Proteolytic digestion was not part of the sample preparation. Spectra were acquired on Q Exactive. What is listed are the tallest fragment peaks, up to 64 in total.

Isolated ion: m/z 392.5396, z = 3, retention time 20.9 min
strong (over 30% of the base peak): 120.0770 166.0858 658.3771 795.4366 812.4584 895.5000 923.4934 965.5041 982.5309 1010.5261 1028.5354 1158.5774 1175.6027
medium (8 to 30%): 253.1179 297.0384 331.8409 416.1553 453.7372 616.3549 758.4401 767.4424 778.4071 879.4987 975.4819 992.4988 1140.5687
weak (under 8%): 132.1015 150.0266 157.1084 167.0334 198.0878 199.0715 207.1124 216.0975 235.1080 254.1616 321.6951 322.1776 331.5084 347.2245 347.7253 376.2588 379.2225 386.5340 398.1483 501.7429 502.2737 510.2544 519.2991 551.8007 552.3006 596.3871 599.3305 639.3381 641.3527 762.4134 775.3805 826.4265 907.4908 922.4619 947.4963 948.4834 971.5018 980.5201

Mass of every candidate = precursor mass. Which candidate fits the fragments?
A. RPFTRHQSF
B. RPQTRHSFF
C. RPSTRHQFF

Choice A, RPFTRHQSF. Matching b and y ions: 10 for A, 5 for B and 5 for C.

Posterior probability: 0.99
Assigned peaks: y1+ = 166.09 | QS-H2O internal = 198.09 | QS internal = 216.10 | y2-H2O+ = 235.11 | y2+ = 253.12 | b2+ = 254.16 | precursor-H2O+++ = 386.53 | b7-NH3++ = 453.74 | y8-NH3++ = 501.74 | b4+ = 502.27 | y8++ = 510.25 | PFTRH internal = 639.34 | b5-NH3+ = 641.35 | b5+ = 658.38 | a6+ = 767.44 | y6+ = 775.38 | b6-NH3+ = 778.41 | b6+ = 795.44 | a7+ = 895.50 | b7+ = 923.49 | a8+ = 982.53 | b8+ = 1010.53 | precursor+ = 1175.60